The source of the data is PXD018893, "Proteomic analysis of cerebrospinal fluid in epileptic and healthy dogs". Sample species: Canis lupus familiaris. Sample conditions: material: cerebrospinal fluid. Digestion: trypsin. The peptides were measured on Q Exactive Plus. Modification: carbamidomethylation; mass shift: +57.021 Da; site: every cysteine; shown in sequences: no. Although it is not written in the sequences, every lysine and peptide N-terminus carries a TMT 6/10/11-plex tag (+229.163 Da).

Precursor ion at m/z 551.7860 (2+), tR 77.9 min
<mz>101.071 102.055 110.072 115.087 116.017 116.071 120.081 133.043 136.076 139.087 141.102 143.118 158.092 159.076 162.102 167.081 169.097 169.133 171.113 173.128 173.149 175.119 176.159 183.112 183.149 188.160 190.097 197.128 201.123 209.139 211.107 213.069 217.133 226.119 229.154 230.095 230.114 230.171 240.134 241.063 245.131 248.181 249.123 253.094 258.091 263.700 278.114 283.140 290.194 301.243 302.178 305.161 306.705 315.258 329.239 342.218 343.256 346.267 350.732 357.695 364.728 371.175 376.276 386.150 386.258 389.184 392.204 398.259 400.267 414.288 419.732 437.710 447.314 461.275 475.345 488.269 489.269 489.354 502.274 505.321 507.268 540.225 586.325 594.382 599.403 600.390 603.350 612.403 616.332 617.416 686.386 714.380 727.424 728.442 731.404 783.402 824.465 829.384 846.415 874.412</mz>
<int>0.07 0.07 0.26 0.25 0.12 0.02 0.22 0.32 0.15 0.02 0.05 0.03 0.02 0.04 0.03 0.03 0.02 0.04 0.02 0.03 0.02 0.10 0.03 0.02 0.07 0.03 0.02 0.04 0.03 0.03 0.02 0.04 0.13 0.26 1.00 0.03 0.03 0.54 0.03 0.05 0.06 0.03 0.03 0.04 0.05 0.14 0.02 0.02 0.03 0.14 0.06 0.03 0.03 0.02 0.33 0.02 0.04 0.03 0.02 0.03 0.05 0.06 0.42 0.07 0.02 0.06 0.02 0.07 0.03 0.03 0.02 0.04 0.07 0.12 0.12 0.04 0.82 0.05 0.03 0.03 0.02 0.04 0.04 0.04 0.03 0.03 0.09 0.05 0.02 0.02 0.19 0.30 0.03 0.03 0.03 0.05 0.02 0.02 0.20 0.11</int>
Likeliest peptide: VCPQCPL
Estimated confidence: 90%
Modified residues: only the fixed ones | Formula: C44[13C]4H80N11[15N]O13S2 | Calculated mass: 1101.5514 Da | Error: +5.5 ppm | Bond coverage: 5 of 6 | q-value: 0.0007 | Protein match: Alpha-2-HS-glycoprotein (AHSG, A0A8C0P2U0) | Protein positions: 145-151 | Termini: one end was not made by the enzyme | Order not fixed by the main ion series: P6-L7
Assignments:
mz,ion
101.071,imm(Q)
133.043,imm(C(cam))
229.154,y2
230.171,cleaved tag
301.243,a1
329.239,b1
371.175,y3-H2O
386.150,int CPQ
389.184,y3
461.275,a2
489.269,b2
586.325,b3
686.386,a4
714.380,b4
846.415,a5
874.412,b5